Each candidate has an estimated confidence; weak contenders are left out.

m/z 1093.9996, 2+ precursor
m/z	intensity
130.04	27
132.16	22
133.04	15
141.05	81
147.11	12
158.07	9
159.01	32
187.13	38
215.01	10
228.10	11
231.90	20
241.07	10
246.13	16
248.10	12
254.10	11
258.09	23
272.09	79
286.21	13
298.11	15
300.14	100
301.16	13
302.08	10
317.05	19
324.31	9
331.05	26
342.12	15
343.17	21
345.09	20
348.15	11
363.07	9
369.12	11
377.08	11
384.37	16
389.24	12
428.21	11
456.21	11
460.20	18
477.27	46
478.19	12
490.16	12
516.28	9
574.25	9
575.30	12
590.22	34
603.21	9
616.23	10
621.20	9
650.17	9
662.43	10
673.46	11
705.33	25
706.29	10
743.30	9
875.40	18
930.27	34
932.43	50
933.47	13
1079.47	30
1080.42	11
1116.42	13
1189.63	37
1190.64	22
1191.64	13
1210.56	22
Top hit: LWVDSC[Carbamidomethyl]SEMFGGLDIC[Carbamidomethyl]AVK
P(correct): 0.98
Calculated mass: 2185.9846 Da; Precursor error: +0.0 ppm; Matched intensity: 46%; Species: Rattus norvegicus; Measured neutral mass: 2185.985 Da
Marked peaks:
  147.11 y1
  246.13 y2
  317.05 y3
  477.27 y4
  590.22 y5
  705.33 y6
  875.40 y8
  932.43 y9
  1079.47 y10
  1210.56 y11
  300.14 b2
  130.04 y1-NH3
  228.10 y2-H2O
  460.20 y4-NH3
  743.30 b6-H2O
  272.09 a2
  159.01 immonium W
  478.19 y4 isotope
  706.29 y6 isotope
  933.47 y9 isotope
  1080.42 y10 isotope

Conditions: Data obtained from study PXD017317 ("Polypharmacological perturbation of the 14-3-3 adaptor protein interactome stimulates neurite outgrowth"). Taxonomy: Rattus norvegicus. Recorded for this sample: material: cortical neuron lysate; time: 7 days in vitro; extract: GST-14-3-3 epsilon pull-down. The peptides result from digestion with trypsin. Mass spectrometer: Orbitrap Fusion. Expect fragment mass errors of up to 0.5 m/z.